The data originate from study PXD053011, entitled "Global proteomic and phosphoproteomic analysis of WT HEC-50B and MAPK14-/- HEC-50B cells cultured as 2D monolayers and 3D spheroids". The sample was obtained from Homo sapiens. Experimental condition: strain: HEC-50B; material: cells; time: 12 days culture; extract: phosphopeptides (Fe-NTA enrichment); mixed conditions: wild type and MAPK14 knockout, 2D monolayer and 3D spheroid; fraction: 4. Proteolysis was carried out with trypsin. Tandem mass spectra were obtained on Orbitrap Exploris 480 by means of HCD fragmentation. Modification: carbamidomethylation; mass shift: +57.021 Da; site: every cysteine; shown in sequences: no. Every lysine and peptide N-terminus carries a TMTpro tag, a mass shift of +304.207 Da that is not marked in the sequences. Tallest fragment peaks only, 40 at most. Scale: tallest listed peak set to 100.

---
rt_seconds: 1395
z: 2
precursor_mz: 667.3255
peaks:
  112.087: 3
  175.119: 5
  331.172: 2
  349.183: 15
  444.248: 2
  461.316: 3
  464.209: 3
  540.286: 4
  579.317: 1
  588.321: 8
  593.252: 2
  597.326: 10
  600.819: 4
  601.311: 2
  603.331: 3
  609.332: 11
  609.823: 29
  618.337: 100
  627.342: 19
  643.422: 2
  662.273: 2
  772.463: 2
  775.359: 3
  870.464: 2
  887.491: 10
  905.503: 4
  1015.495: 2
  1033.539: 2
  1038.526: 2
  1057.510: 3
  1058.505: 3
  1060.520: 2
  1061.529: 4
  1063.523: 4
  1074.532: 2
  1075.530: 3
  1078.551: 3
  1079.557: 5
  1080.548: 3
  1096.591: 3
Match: RLS(ph)EDSSR
Reliability: high, 99%
Not ruled out: none
PTMs: phosphorylation on S3
Chemical formula: C44[13C]7H90N15[15N]2O22P
Error: +0.4 ppm
Explained intensity: 53%
Bond coverage: 5 of 7
Protein match: Protein Mis18-alpha (MIS18A, Q9NYP9)
Position in protein: 34-41
Stretches of unproven order: L2-S3
Assignments:
  175.12 y1
  349.18 y3
  464.21 y4
  593.25 y5
  461.32 b1
  331.17 y3-H2O
  662.27 y6-H3PO4
  775.36 y7-H3PO4
  643.42 b3-H3PO4
  772.46 b4-H3PO4
  887.49 b5-H3PO4
  444.25 b5-H3PO4^2+
  618.34 precursor-H3PO4^2+
  112.09 imm. R-NH3